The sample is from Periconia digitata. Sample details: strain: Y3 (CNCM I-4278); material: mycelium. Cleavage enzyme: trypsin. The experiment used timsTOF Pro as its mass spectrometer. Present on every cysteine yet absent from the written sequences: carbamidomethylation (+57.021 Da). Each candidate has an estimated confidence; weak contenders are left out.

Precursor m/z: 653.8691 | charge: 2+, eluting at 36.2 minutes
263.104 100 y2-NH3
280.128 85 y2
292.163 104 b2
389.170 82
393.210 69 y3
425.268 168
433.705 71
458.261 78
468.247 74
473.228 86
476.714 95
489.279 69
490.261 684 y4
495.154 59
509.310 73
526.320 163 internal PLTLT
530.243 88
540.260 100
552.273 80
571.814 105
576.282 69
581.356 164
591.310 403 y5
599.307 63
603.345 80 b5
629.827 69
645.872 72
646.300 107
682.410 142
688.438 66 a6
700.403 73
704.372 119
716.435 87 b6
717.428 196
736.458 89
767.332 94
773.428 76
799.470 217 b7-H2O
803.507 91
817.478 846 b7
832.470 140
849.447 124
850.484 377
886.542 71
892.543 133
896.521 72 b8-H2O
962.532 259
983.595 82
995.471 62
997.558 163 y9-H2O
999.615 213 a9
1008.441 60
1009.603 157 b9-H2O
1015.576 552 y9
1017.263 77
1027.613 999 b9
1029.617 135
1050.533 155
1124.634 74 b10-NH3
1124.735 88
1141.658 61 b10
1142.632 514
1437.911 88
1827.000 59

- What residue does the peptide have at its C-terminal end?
  Phenylalanine, i.e. F.

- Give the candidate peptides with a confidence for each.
  YKPLTLTPINF
Match confidence: secure

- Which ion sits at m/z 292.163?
  The peak at m/z 292.163 is assigned to b2, which represents the first 2 residues (YK), charge 1+.

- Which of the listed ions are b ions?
  b2, b5, b6, b7, b9 and b10.